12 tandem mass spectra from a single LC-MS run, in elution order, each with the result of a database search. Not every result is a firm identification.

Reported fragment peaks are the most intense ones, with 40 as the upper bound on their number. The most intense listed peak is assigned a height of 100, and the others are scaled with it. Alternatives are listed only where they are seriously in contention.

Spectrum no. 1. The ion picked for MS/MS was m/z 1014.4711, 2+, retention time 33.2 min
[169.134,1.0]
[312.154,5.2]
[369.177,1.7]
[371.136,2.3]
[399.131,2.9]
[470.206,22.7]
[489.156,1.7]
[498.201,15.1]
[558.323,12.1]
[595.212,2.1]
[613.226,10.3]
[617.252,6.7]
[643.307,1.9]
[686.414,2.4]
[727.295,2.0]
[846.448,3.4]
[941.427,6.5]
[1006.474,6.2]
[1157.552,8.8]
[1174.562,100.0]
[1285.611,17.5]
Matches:
#1 C(+39.99)TGPVDLQPAC(+57.02)C(+57.02)KPNLSK (moderate, 70%)
Assigned peaks:
* 558.323 = y5
* 686.414 = y6
* 846.448 = y7
* 1006.474 = y8
* 1174.562 = y10
* 399.131 = b4
* 498.201 = b5
* 613.226 = b6
* 941.427 = b17(2+)
* 1157.552 = y10-NH3
* 1285.611 = y11-NH3
* 643.307 = y11-NH3(2+)
* 595.212 = b6-H2O
* 727.295 = b13-NH3(2+)
* 371.136 = a4
* 470.206 = a5
* 312.154 = int(PVD)
* 369.177 = int(GPVD)
* 489.156 = int(PAC(+57.02)C(+57.02))
* 617.252 = int(PAC(+57.02)C(+57.02)K)

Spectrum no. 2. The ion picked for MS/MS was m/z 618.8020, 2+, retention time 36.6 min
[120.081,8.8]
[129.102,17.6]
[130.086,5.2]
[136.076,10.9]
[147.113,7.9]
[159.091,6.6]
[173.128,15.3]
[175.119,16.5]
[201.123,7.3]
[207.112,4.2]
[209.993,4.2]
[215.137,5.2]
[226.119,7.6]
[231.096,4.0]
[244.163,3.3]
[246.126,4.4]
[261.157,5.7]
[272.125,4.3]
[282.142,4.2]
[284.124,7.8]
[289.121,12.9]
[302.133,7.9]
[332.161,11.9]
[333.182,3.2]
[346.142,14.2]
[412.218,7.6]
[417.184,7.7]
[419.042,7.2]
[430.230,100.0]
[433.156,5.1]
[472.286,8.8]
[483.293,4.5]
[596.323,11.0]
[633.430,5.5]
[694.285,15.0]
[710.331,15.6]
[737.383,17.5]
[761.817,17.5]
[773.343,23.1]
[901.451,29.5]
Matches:
#1 (+27.99)-IM(+15.99)GANYIPGEK (strong, 90%)
Elemental formula: C54H85N13O18S
Calculated mass: 1235.5856 Da
Error: +3.1 ppm
Protein: Elongation factor Tu, chloroplastic (CHLRE_12g516200v5, A8JHX9)
Species: Chlamydomonas reinhardtii
Assigned peaks:
* 147.113 = y1
* 430.230 = y4
* 289.121 = b2
* 346.142 = b3
* 417.184 = b4
* 694.285 = b6
* 129.102 = y1-H2O
* 130.086 = y1-NH3
* 412.218 = y4-H2O
* 282.142 = b3-CH4SO
* 284.124 = int(PGE)
* 136.076 = Imm-Y

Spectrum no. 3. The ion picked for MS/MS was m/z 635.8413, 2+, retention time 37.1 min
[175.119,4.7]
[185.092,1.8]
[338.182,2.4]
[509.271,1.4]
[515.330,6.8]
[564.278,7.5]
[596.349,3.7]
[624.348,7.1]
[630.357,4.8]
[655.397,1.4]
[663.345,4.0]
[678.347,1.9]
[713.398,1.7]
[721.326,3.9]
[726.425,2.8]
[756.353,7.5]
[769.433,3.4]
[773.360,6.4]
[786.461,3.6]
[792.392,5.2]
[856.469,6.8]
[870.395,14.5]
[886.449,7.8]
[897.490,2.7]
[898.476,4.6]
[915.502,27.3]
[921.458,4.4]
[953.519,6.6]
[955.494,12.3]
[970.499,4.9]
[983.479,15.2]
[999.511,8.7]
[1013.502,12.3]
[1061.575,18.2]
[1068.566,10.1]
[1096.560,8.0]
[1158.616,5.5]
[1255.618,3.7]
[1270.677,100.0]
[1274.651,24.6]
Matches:
#1 (+27.99)-VLDERDNLIR (strong, 85%)
Elemental formula: C53H91N17O19
Calculated mass: 1269.6677 Da
Error: +0.3 ppm
Protein: ATP synthase subunit b', chloroplastic (ATPF2, A8J785)
Species: Chlamydomonas reinhardtii
Assigned peaks:
* 175.119 = y1
* 515.330 = y4
* 630.357 = y5
* 786.461 = y6
* 915.502 = y7
* 756.353 = b6
* 870.395 = b7
* 983.479 = b8
* 1096.560 = b9
* 769.433 = y6-NH3
* 897.490 = y7-H2O
* 898.476 = y7-NH3
* 1013.502 = y8-NH3
* 1068.566 = a9
* 1270.677 = parent

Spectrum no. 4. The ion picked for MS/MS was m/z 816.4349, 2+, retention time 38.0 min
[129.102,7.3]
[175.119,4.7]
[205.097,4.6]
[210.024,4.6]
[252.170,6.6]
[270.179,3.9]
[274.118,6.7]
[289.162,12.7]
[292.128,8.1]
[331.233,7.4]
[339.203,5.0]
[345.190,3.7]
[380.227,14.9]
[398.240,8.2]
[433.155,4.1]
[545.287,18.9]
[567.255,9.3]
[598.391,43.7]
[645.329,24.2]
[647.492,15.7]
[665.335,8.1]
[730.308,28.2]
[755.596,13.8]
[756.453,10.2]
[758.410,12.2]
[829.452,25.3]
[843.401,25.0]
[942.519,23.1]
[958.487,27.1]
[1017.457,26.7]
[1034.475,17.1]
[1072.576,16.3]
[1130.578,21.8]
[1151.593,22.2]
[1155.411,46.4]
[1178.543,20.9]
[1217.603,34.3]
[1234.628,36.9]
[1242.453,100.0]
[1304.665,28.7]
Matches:
#1 (+27.99)-LKQYEADSAPAVALK (weak, 40%)
Assigned peaks:
* 331.233 = y3
* 598.391 = y6
* 756.453 = y8
* 942.519 = y10
* 1234.628 = y12
* 270.179 = b2
* 398.240 = b3
* 1034.475 = b9
* 129.102 = y1-H2O
* 1217.603 = y12-NH3
* 252.170 = b2-H2O
* 380.227 = b3-H2O
* 1017.457 = b9-NH3
* 339.203 = int(APAV)

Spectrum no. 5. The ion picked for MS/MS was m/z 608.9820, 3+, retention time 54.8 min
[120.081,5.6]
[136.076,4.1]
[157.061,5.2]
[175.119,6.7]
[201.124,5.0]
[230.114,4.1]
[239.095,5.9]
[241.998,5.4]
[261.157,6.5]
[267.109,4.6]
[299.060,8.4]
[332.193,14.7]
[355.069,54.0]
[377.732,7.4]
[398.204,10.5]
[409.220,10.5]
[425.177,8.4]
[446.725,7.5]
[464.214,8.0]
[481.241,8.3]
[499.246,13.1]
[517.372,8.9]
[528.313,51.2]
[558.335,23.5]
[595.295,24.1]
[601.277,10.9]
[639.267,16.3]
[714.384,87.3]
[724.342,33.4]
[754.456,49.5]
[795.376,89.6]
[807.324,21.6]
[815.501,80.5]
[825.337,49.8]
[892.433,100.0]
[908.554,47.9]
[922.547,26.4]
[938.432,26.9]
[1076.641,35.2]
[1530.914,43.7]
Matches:
#1 (+27.99)-GAQLTQEELLGEPVAGGK (very weak, 35%)
Assigned peaks:
* 261.157 = y3
* 332.193 = y4
* 528.313 = y6
* 714.384 = y8
* 157.061 = b2
* 398.204 = b4
* 499.246 = b5
* 922.547 = y10-H2O
* 267.109 = b3-H2O
* 481.241 = b5-H2O

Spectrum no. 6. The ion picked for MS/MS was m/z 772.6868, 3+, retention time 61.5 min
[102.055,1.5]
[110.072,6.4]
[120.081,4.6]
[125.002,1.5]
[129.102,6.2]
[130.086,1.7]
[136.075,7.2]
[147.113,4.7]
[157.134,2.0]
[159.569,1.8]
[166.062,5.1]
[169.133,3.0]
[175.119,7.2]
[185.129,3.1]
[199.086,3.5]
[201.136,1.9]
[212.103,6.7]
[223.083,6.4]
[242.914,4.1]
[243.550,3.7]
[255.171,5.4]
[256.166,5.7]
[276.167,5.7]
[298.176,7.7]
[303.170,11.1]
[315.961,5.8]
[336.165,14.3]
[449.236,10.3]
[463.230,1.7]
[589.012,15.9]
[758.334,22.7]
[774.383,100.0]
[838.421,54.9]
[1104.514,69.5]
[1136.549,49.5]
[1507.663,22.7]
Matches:
#1 (+27.99)-HGLIC(+57.02)M(+15.99)EDLVHEIYTC(+57.02)GPK (very weak, 35%)
Assigned peaks:
* 147.113 = y1
* 838.421 = y7
* 1104.514 = y9
* 166.062 = b1
* 223.083 = b2
* 336.165 = b3
* 129.102 = y1-H2O
* 130.086 = y1-NH3
* 102.055 = Imm-E
* 110.072 = Imm-H
* 136.075 = Imm-Y

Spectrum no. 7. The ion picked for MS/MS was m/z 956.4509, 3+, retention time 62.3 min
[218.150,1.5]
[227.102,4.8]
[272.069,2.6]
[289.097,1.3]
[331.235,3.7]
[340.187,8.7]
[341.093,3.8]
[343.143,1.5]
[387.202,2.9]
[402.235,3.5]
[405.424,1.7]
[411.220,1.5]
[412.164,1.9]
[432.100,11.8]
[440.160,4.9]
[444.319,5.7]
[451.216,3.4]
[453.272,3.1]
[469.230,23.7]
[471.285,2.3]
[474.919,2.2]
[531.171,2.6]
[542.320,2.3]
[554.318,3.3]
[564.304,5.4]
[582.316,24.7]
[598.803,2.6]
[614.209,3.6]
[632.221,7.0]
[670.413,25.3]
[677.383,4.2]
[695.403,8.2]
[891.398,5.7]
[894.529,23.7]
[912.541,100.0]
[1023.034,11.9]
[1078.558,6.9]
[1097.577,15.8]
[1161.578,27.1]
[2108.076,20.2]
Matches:
#1 C(+57.02)Q(-17.03)C(+57.02)VTQPFSTPFAAKPVVTTM(+15.99)DGPTK (weak, 40%)
Assigned peaks:
* 402.235 = y4
* 1161.578 = y11
* 2108.076 = y20
* 272.069 = b2
* 432.100 = b3
* 531.171 = b4
* 632.221 = b5
* 1097.577 = y11-CH4SO
* 614.209 = b5-H2O

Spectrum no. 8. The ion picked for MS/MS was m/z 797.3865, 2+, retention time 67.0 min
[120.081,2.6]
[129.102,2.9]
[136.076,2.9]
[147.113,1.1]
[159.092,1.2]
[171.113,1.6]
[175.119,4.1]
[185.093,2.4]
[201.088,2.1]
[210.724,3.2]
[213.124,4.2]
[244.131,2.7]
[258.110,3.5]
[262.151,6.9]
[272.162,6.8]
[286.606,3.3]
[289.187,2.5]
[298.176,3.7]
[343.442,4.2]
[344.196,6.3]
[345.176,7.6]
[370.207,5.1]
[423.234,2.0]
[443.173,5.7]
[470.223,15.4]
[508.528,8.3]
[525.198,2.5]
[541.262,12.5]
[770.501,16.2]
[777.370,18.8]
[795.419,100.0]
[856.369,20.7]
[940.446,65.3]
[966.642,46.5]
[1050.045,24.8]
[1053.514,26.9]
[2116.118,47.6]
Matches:
#1 (+27.99)-LAQEAIYVDVSDSR (strong, 90%)
Elemental formula: C68H108N18O26
Calculated mass: 1592.7682 Da
Error: -6.1 ppm
Protein: Uncharacterized protein (CHLRE_09g411200v5, A8J4Q7)
Species: Chlamydomonas reinhardtii
Assigned peaks:
* 175.119 = y1
* 262.151 = y2
* 777.370 = y7
* 940.446 = y8
* 1053.514 = y9
* 213.124 = b2
* 470.223 = b4
* 541.262 = b5
* 136.076 = Imm-Y

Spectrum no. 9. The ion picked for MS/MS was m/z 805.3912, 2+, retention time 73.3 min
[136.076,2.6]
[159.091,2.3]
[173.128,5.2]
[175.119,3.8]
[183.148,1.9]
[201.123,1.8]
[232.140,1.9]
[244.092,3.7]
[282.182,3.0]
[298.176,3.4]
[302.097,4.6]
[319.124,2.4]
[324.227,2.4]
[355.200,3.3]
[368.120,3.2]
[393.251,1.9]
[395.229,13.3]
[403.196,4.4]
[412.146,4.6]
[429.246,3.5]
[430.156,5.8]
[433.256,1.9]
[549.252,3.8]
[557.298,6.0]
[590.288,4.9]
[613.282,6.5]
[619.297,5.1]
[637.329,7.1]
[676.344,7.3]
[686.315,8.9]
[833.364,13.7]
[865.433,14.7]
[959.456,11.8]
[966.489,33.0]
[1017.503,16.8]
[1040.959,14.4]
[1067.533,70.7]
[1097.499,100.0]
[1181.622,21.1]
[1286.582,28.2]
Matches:
#1 (+27.99)-TGDQLTTLDEYIGR (strong, 85%)
Elemental formula: C68H108N18O27
Calculated mass: 1608.7631 Da
Error: +2.9 ppm
Protein: Heat shock protein 90B (HSP90B, A0A220IUF1)
Species: Chlamydomonas reinhardtii
Assigned peaks:
* 175.119 = y1
* 232.140 = y2
* 637.329 = y5
* 865.433 = y7
* 966.489 = y8
* 1067.533 = y9
* 302.097 = b3
* 430.156 = b4
* 412.146 = b4-H2O
* 136.076 = Imm-Y

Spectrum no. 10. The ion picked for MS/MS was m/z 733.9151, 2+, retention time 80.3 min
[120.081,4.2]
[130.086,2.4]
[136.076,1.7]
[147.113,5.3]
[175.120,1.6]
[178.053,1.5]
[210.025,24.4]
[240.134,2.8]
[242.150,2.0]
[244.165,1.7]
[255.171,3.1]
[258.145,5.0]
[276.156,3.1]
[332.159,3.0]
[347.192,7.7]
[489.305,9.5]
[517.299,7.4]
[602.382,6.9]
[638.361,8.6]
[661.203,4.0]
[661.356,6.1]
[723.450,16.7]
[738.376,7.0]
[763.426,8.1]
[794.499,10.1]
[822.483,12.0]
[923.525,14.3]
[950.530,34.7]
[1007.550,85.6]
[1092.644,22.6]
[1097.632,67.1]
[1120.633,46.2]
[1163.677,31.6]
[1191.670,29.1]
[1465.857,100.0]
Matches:
#1 (+27.99)-LLDPDRLVGIAEK (strong, 90%)
Elemental formula: C65H111N17O21
Calculated mass: 1465.8140 Da
Error: +1.1 ppm
Protein: Cytochrome c oxidase polypeptide II (cox2a, Q9AU05)
Species: Chlamydomonas reinhardtii
Assigned peaks:
* 147.113 = y1
* 276.156 = y2
* 347.192 = y3
* 517.299 = y5
* 1097.632 = y10
* 255.171 = b2
* 738.376 = b6
* 950.530 = b8
* 1007.550 = b9
* 1120.633 = b10
* 1191.670 = b11
* 130.086 = y1-NH3
* 258.145 = y2-H2O
* 1092.644 = a10
* 1163.677 = a11
* 242.150 = int(GIA)
* 638.361 = int(PDRLVG)

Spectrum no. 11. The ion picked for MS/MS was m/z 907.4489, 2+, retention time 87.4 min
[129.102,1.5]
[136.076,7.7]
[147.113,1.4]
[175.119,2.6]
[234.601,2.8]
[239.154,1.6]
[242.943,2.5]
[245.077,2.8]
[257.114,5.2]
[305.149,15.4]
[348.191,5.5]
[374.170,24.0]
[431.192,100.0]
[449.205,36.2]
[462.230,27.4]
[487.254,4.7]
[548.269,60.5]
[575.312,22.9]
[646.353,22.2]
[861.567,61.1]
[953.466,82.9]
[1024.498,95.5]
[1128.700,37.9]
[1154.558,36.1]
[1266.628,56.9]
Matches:
#1 (+27.99)-IYSGVLEAGSYALNSNK (strong, 90%)
Elemental formula: C80H124N20O28
Calculated mass: 1812.8894 Da
Error: -3.4 ppm
Protein: Elongation factor G, chloroplastic (CHLRE_02g076250v5, A0A2K3E076)
Species: Chlamydomonas reinhardtii
Assigned peaks:
* 147.113 = y1
* 348.191 = y3
* 462.230 = y4
* 575.312 = y5
* 646.353 = y6
* 953.466 = y9
* 1024.498 = y10
* 1266.628 = y12
* 305.149 = b2
* 449.205 = b4
* 548.269 = b5
* 129.102 = y1-H2O
* 374.170 = b3-H2O
* 431.192 = b4-H2O
* 136.076 = Imm-Y

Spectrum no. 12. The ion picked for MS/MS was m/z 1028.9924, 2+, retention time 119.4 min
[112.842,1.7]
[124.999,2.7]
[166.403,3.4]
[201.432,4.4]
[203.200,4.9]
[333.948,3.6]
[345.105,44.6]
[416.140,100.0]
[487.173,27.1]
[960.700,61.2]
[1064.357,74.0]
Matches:
#1 (+27.99)-GSGDAAYPGGPFFNLFNLGK (weak, 40%)
Assigned peaks:
* 345.105 = b4
* 416.140 = b5
* 487.173 = b6

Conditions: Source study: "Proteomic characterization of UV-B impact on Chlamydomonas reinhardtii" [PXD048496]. Sample: Chlamydomonas reinhardtii. Experimental condition: material: cells, membrane-enriched pellet; treatment: UV-B; time: 16 h; medium: High Salt Medium. Proteolytic enzyme: trypsin. Acquisition instrument: Q Exactive HF.